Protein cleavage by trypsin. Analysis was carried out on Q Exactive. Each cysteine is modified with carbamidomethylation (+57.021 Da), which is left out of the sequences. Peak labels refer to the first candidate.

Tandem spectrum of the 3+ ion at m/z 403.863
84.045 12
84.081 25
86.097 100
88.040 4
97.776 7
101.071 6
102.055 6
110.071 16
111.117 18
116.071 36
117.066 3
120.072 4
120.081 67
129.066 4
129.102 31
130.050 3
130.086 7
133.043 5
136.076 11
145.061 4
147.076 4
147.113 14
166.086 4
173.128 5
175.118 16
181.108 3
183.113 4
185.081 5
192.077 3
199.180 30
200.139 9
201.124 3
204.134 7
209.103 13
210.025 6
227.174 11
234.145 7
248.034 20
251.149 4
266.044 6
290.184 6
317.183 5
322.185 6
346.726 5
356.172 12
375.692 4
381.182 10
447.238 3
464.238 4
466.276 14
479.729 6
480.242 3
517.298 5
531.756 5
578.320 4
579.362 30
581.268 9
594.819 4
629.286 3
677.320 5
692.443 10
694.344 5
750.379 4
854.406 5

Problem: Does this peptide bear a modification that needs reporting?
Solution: Yes, this peptide has oxidation on M8.

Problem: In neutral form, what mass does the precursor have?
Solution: 1208.567 Da. Working: subtract the proton mass 1.00728 from the m/z, then multiply by 3.

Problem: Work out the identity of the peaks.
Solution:
ion	m/z
immonium K-NH3	84.081
immonium L/I	86.097
immonium H	110.071
immonium F	120.081
y_1-H2O	129.102
y_1-NH3	130.086
immonium C(cam)	133.043
y_1	147.113
y_2	234.145
y_3-CH4SO	317.183
int(AHL)	322.185
b_3	356.172
y_3	381.182
y_5-CH4SO	517.298
y_9²⁺	531.756
b_5	629.286
y_7	854.406

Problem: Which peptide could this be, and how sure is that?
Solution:
  FAHLCTVM(ox)SK [99%]

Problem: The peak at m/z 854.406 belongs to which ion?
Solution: m/z 854.406 represents y_7, namely the last 7 residues (LCTVMSK), charge 1+.

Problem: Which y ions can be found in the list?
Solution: y1, y2, y3, y7 and y9.

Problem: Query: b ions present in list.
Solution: b3 and b5.

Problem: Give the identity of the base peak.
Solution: The m/z 86.097 peak is immonium L/I, meaning the immonium ion of leucine or isoleucine.